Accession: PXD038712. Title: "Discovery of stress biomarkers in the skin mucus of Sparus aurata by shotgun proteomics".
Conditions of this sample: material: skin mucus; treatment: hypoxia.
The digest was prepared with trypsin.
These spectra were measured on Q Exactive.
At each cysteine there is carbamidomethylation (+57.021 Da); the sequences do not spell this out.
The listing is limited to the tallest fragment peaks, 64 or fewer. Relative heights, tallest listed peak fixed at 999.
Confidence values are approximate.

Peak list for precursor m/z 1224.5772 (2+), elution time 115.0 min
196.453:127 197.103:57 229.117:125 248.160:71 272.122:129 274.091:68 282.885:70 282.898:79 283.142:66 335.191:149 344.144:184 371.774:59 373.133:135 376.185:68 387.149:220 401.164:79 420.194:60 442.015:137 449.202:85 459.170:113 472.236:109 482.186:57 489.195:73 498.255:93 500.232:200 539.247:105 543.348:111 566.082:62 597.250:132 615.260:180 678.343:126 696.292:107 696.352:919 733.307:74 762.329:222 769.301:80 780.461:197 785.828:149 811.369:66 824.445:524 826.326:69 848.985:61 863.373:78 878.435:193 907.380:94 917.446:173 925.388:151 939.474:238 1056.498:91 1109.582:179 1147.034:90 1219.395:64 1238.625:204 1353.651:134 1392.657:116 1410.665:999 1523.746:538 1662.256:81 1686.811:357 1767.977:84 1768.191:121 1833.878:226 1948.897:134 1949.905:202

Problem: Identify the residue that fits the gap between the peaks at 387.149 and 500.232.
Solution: Observed 113.083, residue mass 113.084, matched to leucine or isoleucine (L/I).

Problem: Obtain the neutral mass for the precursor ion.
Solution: The expression (m/z − 1.00728) × 2 evaluates to 2447.140 Da.

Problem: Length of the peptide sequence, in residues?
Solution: Residue count: 22.

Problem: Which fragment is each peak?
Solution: 248.160 (y2 +TK) | 335.191 (y3 +S) | 498.255 (y4 +Y) | 696.352 (y6 +PT) | 824.445 (y7 +K) | 939.474 (y8 +D) | 1109.582 (y10 +AV) | 1238.625 (y11 +E) | 1353.651 (y12 +D) | 1410.665 (y13 +G) | 1523.746 (y14 +I) | 1686.811 (y15 +Y) | 1833.878 (y16 +F) | 917.446 (y16 2+) | 1948.897 (y17 +D) | 272.122 (b3 +GVD) | 387.149 (b4 +D) | 500.232 (b5 +L) | 615.260 (b6 +D) | 762.329 (b7 +F) | 925.388 (b8 +Y) | 678.343 (y6-H2O) | 1392.657 (y13-H2O) | 597.250 (b6-H2O) | 907.380 (b8-H2O) | 472.236 (a5) | 229.117 (internal DL) | 344.144 (internal DDL) | 373.133 (internal GDEA) | 376.185 (internal LDF) | 449.202 (internal YIGD) | 459.170 (internal DDLD) | 539.247 (internal LDFY) | 1949.905 (y17 M+1)

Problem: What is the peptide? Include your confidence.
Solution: GVDDLDFYIGDEAVDKPTYSTK - 99%